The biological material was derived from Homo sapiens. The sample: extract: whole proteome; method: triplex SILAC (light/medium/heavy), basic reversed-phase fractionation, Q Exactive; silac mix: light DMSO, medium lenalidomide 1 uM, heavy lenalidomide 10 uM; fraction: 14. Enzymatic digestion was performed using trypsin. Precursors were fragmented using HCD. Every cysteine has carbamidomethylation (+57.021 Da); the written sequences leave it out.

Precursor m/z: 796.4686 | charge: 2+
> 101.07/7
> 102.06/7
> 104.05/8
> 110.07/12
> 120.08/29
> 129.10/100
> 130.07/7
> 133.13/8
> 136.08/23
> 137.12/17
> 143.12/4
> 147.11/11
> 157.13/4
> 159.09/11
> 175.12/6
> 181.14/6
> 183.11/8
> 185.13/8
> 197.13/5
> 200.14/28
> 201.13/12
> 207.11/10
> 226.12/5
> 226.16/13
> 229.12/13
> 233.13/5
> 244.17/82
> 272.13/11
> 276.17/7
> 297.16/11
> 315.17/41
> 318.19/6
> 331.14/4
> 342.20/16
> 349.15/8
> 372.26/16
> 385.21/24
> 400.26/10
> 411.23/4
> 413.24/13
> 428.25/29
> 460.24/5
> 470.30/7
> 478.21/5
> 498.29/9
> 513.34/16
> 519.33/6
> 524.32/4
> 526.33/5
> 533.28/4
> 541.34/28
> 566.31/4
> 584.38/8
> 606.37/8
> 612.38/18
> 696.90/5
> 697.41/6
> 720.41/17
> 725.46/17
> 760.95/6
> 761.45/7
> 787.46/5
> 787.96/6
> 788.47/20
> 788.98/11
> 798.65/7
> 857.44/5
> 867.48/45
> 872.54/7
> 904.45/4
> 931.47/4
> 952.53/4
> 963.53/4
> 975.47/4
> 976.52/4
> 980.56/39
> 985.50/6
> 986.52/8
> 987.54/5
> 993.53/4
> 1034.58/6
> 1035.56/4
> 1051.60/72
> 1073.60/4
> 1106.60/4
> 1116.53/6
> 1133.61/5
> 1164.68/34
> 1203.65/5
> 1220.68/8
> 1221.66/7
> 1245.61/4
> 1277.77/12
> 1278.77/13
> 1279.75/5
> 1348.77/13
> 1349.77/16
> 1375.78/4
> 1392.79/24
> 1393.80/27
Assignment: AKDLLALFNSFKPK (0.99)
Chemical formula: C76H122N18O19 | Precursor mass error: +5.8 ppm | Matched intensity: 74% | Protein match: ESF1 homolog (ESF1, Q9H501) | Organism: Homo sapiens | Precursor neutral mass: 1590.923 Da | Residues whose order the peaks leave open: none
Assignments: y1 at 147.11 | y2 at 244.17 | y3 at 372.26 | y4 at 519.33 | y5 at 606.37 | y6 at 720.41 | y7 at 867.48 | y8 at 980.56 | y9 at 1051.60 | y10 at 1164.68 | y11 at 1277.77 | y12 at 1392.79 | y12^2 at 696.90 | y13^2 at 760.95 | b2 at 200.14 | b3 at 315.17 | b4 at 428.25 | b5 at 541.34 | b6 at 612.38 | b7 at 725.46 | b10 at 1073.60 | b11 at 1220.68 | b12 at 1348.77 | y1-18 at 129.10 | y2-18 at 226.16 | y8-17 at 963.53 | y9-17 at 1034.58 | y12-17 at 1375.78 | b2-17 at 183.11 | b3-18 at 297.16 | b4-17 at 411.23 | b5-17 at 524.32 | b11-17 at 1203.65 | a4 at 400.26 | a5 at 513.34 | a6 at 584.38 | parent-18^2 at 787.46 | parent-17^2 at 787.96 | LA-28 internal at 157.13 | LA internal at 185.13 | DL-28 internal at 201.13 | DL internal at 229.12 | FK internal at 276.17 | FNS-18 internal at 331.14 | DLL internal at 342.20 | FNS internal at 349.15 | DLLA internal at 413.24 | KDLL internal at 470.30 | imm. F at 120.08 | y12^2 iso1 at 697.41 | y13^2 iso1 at 761.45 | y11 iso1 at 1278.77 | b12 iso1 at 1349.77 | y12 iso1 at 1393.80